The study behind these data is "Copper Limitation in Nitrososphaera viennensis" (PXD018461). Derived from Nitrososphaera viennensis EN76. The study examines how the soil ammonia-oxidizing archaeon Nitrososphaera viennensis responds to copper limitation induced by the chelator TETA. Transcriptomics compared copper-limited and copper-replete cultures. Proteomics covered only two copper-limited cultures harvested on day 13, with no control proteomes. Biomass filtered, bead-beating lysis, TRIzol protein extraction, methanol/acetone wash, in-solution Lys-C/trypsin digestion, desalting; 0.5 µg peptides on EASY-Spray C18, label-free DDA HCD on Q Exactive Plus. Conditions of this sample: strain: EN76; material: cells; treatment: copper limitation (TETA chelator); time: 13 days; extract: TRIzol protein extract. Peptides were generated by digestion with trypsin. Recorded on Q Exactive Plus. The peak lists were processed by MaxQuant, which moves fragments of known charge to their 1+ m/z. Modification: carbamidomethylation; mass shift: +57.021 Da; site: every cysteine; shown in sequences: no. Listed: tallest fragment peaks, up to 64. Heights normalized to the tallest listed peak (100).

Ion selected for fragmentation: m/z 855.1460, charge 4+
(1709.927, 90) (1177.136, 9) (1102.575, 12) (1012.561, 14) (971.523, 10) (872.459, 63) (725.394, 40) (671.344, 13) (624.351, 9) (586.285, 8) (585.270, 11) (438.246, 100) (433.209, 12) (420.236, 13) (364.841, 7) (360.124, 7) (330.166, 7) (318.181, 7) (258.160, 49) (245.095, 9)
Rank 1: GFIDLTFSPM[+15.9949]DMEKLANNCDMVFTSVPHGK (confidence 45%); GFIDLTFSPMDM[+15.9949]EKLANNCDMVFTSVPHGK (confidence 45%)
Same sequence; the site is what is uncertain.
Protein: Putative [LysW]-L-2-aminoadipate/[LysW]-L-glutamate phosphate reductase (argC, A0A060HRX8)
Protein positions: 50-79
Taxon: Nitrososphaera viennensis
Neutral mass: 3416.555 Da
Interpreted peaks, taking the likeliest candidate:
* 245.095 = internal-PM[+15.9949]
* 318.181 = b3
* 330.166 = internal-DLT
* 360.124 = internal-PM[+15.9949]D
* 420.236 = y4-H2O
* 433.209 = b4
* 438.246 = y4
* 624.351 = y6
* 725.394 = y7
* 872.459 = y8
* 971.523 = y9
* 1102.575 = y10